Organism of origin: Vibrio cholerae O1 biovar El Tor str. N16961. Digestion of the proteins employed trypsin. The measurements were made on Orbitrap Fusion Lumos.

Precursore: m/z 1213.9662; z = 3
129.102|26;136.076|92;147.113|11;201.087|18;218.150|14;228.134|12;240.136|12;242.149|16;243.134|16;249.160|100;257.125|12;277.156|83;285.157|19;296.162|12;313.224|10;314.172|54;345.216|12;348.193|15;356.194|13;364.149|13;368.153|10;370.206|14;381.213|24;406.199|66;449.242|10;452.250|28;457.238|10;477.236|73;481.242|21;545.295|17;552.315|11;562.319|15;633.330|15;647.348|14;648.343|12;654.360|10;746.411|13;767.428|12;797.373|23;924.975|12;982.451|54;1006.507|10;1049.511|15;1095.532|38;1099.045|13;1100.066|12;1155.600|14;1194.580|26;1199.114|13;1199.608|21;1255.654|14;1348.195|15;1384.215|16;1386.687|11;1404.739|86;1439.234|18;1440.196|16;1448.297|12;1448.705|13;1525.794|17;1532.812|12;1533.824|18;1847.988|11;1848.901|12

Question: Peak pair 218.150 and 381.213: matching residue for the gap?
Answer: The peaks are 163.063 apart, matching tyrosine (Y) with residue mass 163.063.

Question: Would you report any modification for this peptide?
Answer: The answer is no.

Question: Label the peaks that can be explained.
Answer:
129.102  y1-H2O
136.076  Imm-Y
147.113  y1
201.087  internal-EA
218.150  y2
228.134  internal-VQ
242.149  internal-QL
243.134  internal-LE
249.160  a2
257.125  internal-QAG
277.156  b2
285.157  internal-GVQ
296.162  internal-LEA-H2O
314.172  internal-LEA
356.194  internal-GVQA
364.149  internal-EAY
370.206  internal-AGQL
381.213  y3
406.199  b3
449.242  a4
452.250  y4
477.236  b4
647.348  b6
746.411  b7
797.373  y7
982.451  y9
1049.511  y19++
1095.532  y10
1099.045  y20++
1155.600  y21++
1199.114  y22++
1199.608  y22++ isotope
1255.654  y23++
1348.195  y25++
1404.739  y13
1439.234  y27-NH3++
1525.794  y29++

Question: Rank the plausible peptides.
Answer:
1) YLEALGVQAGQLSIVSYGEEKPLVLGQSEEAYAK | 99%

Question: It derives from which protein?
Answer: Peptidoglycan-associated lipoprotein (pal, Q9KR12), residues 131 to 164.

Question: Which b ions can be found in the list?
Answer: b2, b3, b4, b6 and b7.